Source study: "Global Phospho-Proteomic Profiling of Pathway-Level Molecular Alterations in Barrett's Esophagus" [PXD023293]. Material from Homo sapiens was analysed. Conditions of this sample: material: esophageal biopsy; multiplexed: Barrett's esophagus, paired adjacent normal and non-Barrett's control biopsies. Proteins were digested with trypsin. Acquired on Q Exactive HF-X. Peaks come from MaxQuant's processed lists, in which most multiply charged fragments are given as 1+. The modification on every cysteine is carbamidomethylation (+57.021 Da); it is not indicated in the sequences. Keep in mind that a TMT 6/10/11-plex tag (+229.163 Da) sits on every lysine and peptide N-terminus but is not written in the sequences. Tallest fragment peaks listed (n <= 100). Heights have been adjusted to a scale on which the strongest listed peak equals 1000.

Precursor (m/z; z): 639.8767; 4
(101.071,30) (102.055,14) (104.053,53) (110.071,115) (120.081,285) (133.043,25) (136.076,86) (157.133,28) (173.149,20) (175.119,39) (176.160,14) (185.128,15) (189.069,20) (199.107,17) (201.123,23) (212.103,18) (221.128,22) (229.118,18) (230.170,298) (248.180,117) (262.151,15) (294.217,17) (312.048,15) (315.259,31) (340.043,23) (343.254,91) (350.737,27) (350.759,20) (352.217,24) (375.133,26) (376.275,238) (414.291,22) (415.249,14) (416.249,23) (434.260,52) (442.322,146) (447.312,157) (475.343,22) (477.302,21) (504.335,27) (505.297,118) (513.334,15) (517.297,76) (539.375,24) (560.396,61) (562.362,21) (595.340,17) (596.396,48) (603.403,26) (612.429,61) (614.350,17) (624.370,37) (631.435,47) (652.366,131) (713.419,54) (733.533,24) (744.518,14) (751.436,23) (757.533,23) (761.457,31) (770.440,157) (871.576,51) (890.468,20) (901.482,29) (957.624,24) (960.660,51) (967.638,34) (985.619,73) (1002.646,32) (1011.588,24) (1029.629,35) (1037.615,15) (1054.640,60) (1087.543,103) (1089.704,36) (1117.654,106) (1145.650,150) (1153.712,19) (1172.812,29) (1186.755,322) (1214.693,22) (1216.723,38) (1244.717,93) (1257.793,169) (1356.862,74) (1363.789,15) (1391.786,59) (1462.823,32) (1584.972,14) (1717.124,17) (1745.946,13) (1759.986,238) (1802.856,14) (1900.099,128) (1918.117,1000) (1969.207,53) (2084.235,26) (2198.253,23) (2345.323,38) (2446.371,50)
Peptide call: WTPVGMADLVAPEQVKK [high, 99%]
Calculated mass: 2555.4754 Da; Precursor mass error: +0.9 ppm; Share of listed intensity explained: 28%; Bond coverage: 15 of 16; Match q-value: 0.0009; From protein: Cyclin-G-associated kinase (GAK, O14976); Taxon: Homo sapiens; Order not fixed by the main ion series: Q14-V15
Fragment ions: y(6) 1186.76 | intact tag 230.17 | y(1) 376.28 | y(7) 1257.79 | b(5) 770.44 | b(8) 1087.54 | b(2) 517.30 | y(8) 1356.86 | b(4) 713.42 | immonium M 104.05 | y(4) 960.66 | y(5) 1089.70 | immonium Q 101.07 | b(6) 901.48 | int(GMAD) 375.13 | y(2) 733.53 | y(15)-H2O^2 1011.59 | b(1) 416.25 | b(3) 614.35 | y(10) 1584.97 | immonium E 102.06